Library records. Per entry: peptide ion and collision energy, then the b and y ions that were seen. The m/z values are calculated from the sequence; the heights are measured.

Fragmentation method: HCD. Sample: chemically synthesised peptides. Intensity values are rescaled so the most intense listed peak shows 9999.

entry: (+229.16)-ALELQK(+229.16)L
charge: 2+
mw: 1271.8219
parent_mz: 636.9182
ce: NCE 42
m_z: [132.102,301.207,414.291,489.360,543.334,571.371,617.418,656.418,730.502,784.477,859.545,972.629]
ab: [200,8100,4799,3601,9999,1300,3501,4199,2700,3200,2400,1800]
ann: ["y1+","b1+","b2+","y2+","b3+","b6++","y3+","b4+","y4+","b5+","y5+","y6+"]

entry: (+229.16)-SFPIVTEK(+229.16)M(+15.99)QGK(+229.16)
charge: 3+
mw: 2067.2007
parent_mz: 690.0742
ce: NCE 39
m_z: [317.202,376.276,433.297,464.271,533.328,561.356,597.849,648.373,674.407,680.916,697.908,773.476,802.976,846.973,874.524,876.510,1003.566]
ab: [8300,1899,3300,9999,700,2199,200,500,3200,2099,600,1999,1500,300,800,300,900]
ann: ["b1+","y1+","y2+","b2+","y5++","y3+","y6++","y7++","b4+","b8++","y8++","b5+","y10++","b11++","b6+","y11++","b7+"]

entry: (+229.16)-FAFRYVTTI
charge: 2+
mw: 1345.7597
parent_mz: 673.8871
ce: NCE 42
m_z: [132.102,233.150,334.197,376.226,377.239,448.276,457.758,507.292,557.816,595.344,608.340,751.445,752.430,899.499,914.509,970.536,1013.577]
ab: [1883,3767,435,8261,6088,9999,1594,870,870,7099,1014,435,724,1160,580,1739,290]
ann: ["y1+","y2+","y3+","b4++","b1+","b2+","b5++","b6++","b7++","b3+","b8++","b4+","y6+","y7+","b5+","y8+","b6+"]

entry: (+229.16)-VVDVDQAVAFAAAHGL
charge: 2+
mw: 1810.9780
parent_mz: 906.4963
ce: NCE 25
m_z: [326.182,329.239,379.203,397.219,428.307,468.257,539.294,543.334,642.402,686.362,757.429,812.438,840.949,856.468,885.488,927.505,956.525,1055.593,1126.631,1170.590,1269.659,1273.699,1344.736,1384.686,1415.773,1483.754,1486.810]
ab: [9999,2099,300,3100,1200,2099,1600,3501,900,1100,3300,5297,3798,300,1300,200,1800,2800,1899,300,600,1300,1400,300,1400,400,2400]
ann: ["y3+","b1+","y8++","y4+","b2+","y5+","y6+","b3+","b4+","y7+","b5+","b14++","b15++","y9+","b6+","y10+","b7+","b8+","b9+","y12+","y13+","b10+","b11+","y14+","b12+","y15+","b13+"]

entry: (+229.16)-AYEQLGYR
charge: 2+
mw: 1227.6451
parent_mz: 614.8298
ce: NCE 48
m_z: [175.119,301.207,338.182,395.204,464.271,508.288,593.313,636.346,721.372,765.389,834.456,1054.541]
ab: [9999,7997,800,1000,5698,800,6498,600,2800,500,500,400]
ann: ["y1+","b1+","y2+","y3+","b2+","y4+","b3+","y5+","b4+","y6+","b5+","b7+"]

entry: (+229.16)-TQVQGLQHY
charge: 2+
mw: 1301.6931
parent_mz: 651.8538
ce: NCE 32
m_z: [319.140,331.218,447.199,459.276,558.345,560.283,561.317,617.304,686.403,743.425,844.431,856.509,984.568]
ab: [8315,787,449,2359,3371,112,2023,674,3596,7641,112,7304,9999]
ann: ["y2+","b1+","y3+","b2+","b3+","y4+","b8++","y5+","b4+","b5+","y7+","b6+","b7+"]

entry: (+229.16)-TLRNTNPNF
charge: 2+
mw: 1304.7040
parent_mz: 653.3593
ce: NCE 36
m_z: [166.086,280.129,331.218,357.727,377.182,408.250,444.302,465.272,513.798,570.820,714.446,815.494,862.417,929.537,975.501]
ab: [1318,2746,3296,1428,6044,1428,2527,7031,4614,7909,989,1977,879,9999,2087]
ann: ["y1+","y2+","b1+","b4++","y3+","b5++","b2+","b6++","b7++","b8++","b4+","b5+","y7+","b6+","y8+"]

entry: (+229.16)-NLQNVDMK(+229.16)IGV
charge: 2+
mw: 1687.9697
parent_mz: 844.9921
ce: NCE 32
m_z: [344.213,457.297,585.356,645.450,699.399,701.400,757.942,776.490,786.453,798.467,891.517,913.494,1044.535,1104.628,1232.687,1345.771]
ab: [3401,3601,2600,1200,2300,9599,9999,6201,4299,1700,2900,5800,1200,2400,1600,1600]
ann: ["b1+","b2+","b3+","y4+","b4+","b8++","b9++","y5+","b10++","b5+","y6+","b6+","b7+","y8+","y9+","y10+"]

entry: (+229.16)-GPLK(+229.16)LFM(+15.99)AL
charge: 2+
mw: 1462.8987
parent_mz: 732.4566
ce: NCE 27
m_z: [287.192,350.174,427.797,484.339,497.243,497.328,557.873,589.364,631.391,666.909,854.586,967.670,1114.739,1177.722]
ab: [2199,700,1800,2300,600,700,3999,1000,9398,9999,500,500,800,900]
ann: ["b1+","y3+","b4++","b5++","y4+","b3+","b6++","y8++","b7++","b8++","b4+","b5+","b6+","y8+"]

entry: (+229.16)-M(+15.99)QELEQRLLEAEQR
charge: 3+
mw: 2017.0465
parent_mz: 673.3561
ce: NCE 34
m_z: [175.119,303.178,377.206,432.220,503.257,505.264,507.788,571.817,580.800,632.300,634.307,636.339,637.342,692.881,693.884,745.384,747.391,757.402,758.406,793.924,821.431,858.468,876.433,922.475]
ab: [3000,9198,200,200,2400,300,200,9999,400,1300,900,200,500,2800,900,1400,700,400,1000,600,1100,3501,1300,400]
ann: ["y1+","y2+","b1+","y3+","y4+","b2+","y8++","y9++","b7++","y5+","b3+","y10++","b8++","y11++","b9++","y6+","b4+","y12++","b10++","b11++","y13++","y7+","b5+","b13++"]

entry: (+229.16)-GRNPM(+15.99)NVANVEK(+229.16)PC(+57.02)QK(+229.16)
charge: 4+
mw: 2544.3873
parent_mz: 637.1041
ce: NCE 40
m_z: [222.150,279.172,287.192,327.698,376.276,381.212,401.216,443.293,458.237,504.334,507.771,511.294,543.290,557.336,559.841,582.331,595.666,600.311,624.363,631.343,664.365,673.897,714.367,730.918,761.418,766.437,801.424,815.971,872.993,1085.572,1247.718]
ab: [1100,1800,200,200,2500,1100,200,400,400,1300,300,1300,400,600,1700,200,300,1000,1500,400,1999,1100,500,1800,9999,3000,400,600,700,1300,300]
ann: ["b2++","b3++","b1+","b4++","y1+","y4++","b5++","b2+","b6++","y2+","b7++","y9+++","b8++","b3+","y5++","y11+++","b12+++","b9++","y6++","y12+++","y3+","y7++","b11++","y8++","y4+","y9++","b5+","y10++","y11++","b8+","y6+"]